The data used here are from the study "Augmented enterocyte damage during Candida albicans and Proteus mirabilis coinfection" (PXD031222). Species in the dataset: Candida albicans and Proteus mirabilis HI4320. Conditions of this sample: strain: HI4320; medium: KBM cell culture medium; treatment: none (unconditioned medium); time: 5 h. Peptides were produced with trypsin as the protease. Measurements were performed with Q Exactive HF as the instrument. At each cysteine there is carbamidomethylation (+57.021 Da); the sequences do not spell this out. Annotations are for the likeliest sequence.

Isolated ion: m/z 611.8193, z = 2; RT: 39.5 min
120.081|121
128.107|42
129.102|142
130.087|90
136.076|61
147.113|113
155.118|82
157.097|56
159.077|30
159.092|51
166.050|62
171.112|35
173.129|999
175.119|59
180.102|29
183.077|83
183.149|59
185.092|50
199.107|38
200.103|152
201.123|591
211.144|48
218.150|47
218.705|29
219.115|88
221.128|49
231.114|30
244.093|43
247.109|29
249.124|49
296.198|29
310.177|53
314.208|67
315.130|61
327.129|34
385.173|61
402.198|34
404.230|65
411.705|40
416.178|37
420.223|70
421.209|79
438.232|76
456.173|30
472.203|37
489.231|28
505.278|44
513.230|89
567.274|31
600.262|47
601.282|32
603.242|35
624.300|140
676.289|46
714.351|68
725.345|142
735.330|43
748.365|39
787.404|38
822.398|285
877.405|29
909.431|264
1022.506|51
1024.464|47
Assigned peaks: 173.129 a2, 201.123 b2, 822.398 y7, 909.431 y8, 129.102 y1-H2O, 725.345 y6, 624.300 y5, 147.113 y1, 130.087 y1-NH3, 513.230 int. PTGEQ, 421.209 y3-NH3, 438.232 y3, 420.223 y3-H2O, 314.208 b3, 136.076 immonium Y, 315.130 int. GEQ, 385.173 int. PTGE, 157.097 int. SP-CO, 310.177 y2, 1022.506 y9, 185.092 int. SP, 676.289 int. PTGEQY, 411.705 y7²⁺, 199.107 int. PT, 416.178 int. TGEQ, 171.112 int. PT-CO, 567.274 y4, 159.077 int. TG, 296.198 b3-H2O
Match: SLISPTGEQYK
Est. probability: 99%
Next best: none in contention
Modified residues: none
Share of listed intensity explained: 68%
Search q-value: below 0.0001
Protein's organism: Proteus mirabilis
Observed mass: 1221.624 Da
Residues whose order the peaks leave open: S1-L2